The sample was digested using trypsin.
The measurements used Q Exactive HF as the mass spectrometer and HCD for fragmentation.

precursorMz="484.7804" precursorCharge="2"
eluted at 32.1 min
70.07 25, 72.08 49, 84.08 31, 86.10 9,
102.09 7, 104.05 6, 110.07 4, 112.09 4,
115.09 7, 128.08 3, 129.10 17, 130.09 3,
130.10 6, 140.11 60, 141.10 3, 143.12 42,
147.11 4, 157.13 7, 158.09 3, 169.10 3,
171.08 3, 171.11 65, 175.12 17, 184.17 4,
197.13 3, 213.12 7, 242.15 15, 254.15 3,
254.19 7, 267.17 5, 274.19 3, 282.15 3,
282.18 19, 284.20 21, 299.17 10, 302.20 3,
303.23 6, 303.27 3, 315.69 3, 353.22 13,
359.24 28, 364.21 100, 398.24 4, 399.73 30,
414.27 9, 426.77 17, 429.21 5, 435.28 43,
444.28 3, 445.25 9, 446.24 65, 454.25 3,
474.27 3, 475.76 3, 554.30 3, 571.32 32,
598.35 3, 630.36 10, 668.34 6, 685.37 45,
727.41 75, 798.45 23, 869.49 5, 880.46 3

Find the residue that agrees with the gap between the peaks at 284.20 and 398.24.
That is a gap of 114.04, so it matches asparagine (N) (residue mass 114.04).

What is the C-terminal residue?
R, that is, arginine.

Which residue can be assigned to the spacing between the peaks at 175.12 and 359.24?
The residue matching the gap of 184.12 is lysine (K) with propionylation, residue mass 184.12.

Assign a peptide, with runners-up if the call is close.
1. VK(prop)NPDK(prop)R (fairly confident, 90%)

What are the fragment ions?
Imm-P = 70.07, Imm-V = 72.08, Imm-R-NH3 = 112.09, y1-NH3 = 158.09, y1 = 175.12, b2-NH3 = 267.17, b2 = 284.20, y2 = 359.24, b3 = 398.24, y3 = 474.27, y4-NH3 = 554.30, y4 = 571.32, y5-NH3 = 668.34, y5 = 685.37, y6 = 869.49

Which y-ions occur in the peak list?
y1, y2, y3, y4, y5 and y6.

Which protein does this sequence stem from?
Sorting nexin-4 (SNX4, O95219), residues 213 to 219.

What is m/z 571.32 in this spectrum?
It is y4 at m/z 571.32: the last 4 residues (PDKR), charge 1+.